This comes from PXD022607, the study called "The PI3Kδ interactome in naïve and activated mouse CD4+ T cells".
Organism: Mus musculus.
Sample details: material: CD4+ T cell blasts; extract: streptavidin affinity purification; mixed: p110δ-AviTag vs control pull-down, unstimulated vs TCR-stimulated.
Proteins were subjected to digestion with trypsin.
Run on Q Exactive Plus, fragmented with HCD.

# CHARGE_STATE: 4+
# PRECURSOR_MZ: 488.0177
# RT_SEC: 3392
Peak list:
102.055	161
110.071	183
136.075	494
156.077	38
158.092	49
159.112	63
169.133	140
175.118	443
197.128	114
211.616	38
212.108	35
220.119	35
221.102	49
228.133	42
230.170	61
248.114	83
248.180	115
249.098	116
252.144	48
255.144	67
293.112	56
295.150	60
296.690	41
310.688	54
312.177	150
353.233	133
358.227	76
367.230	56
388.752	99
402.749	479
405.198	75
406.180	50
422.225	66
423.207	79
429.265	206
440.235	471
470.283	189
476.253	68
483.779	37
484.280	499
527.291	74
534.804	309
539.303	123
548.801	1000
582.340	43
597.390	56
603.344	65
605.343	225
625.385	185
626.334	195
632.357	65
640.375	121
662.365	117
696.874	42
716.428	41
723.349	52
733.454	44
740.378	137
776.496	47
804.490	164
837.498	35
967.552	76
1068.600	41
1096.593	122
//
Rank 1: [+229.1629]-RAYIAYELNSVQHR
Posterior probability: 0.99
Molecular formula: C84[13C]4H138N25[15N]O24 | Calculated monoisotopic mass: 1948.0482 Da | Matched intensity: 69% | Taxon: Mus musculus | Observed mass: 1948.042 Da | Order not fixed by the main ion series: R1-Y3
Peak labels: E immonium (102.055) | H immonium (110.071) | Y immonium (136.075) | y1-17 (158.092) | y1 (175.118) | y3-17^2 (212.108) | internal-LN (228.133) | tag ion (230.170) | internal-YE (293.112) | y2-17 (295.150) | b3^2 (310.688) | y2 (312.177) | b4-18^2 (358.227) | b4^2 (367.230) | b5^2 (402.749) | y3-18 (422.225) | y3-17 (423.207) | y3 (440.235) | b6^2 (484.280) | y4 (539.303) | b7^2 (548.801) | b3-17 (603.344) | b8^2 (605.343) | y5 (626.334) | b9^2 (662.365) | b10-18^2 (696.874) | b4-17 (716.428) | y6-17 (723.349) | b4 (733.454) | y6 (740.378) | a5 (776.496) | b5 (804.490) | b6 (967.552) | a7 (1068.600) | b7 (1096.593)